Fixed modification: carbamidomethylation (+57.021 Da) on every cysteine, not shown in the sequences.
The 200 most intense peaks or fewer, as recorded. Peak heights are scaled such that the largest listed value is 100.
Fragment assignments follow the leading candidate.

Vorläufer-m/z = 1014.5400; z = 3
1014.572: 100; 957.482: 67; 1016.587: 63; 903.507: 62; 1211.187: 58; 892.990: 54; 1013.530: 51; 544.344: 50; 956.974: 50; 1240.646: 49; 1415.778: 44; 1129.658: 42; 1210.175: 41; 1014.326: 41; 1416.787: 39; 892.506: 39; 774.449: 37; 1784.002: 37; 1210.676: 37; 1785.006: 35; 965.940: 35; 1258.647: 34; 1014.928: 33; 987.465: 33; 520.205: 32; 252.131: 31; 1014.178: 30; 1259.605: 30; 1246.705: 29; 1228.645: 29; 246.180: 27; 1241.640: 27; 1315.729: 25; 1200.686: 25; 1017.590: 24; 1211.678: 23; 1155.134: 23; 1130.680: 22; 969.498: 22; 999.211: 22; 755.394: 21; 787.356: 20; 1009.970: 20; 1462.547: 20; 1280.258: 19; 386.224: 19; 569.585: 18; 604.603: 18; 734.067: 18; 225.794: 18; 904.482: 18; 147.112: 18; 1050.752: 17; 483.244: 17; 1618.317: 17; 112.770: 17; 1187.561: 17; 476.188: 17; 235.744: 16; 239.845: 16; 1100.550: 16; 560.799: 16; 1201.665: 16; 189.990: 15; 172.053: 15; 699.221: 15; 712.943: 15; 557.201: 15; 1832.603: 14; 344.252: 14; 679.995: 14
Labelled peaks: 147.112 -> y1; 246.180 -> y2; 520.205 -> b5; 544.344 -> y5; 774.449 -> y7; 787.356 -> b8; 892.506 -> y17++; 903.507 -> y8; 987.465 -> b10; 1016.587 -> y9; 1017.590 -> y9 isotope; 1100.550 -> b11; 1129.658 -> y10; 1155.134 -> y23-NH3++; 1200.686 -> y11; 1240.646 -> b13-H2O; 1241.640 -> b13-H2O isotope; 1258.647 -> b13; 1415.778 -> y13; 1416.787 -> y13 isotope; 1784.002 -> y17; 1785.006 -> y17 isotope
Suggested sequence: AATM[+15.9949]EPVATVLSAPATVTNALLEMVNLAVK
Assignment confidence: high, 90%
Elemental formula: C133H229N33O43S2
Intensity explained: 37%
Backbone bonds with an ion: 14 of 29
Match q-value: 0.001
Observed mass: 3040.598 Da
Residues the ladder does not order: A1-E5, P6-A8, T9-V10, S12-A13, P14-V17, T18-N19, M24-V25, N26-A28

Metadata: Experimental condition: organism: Phaeodactylum tricornutum; material: cells. The digesting enzyme was trypsin. MS/MS acquired on LTQ Orbitrap Velos.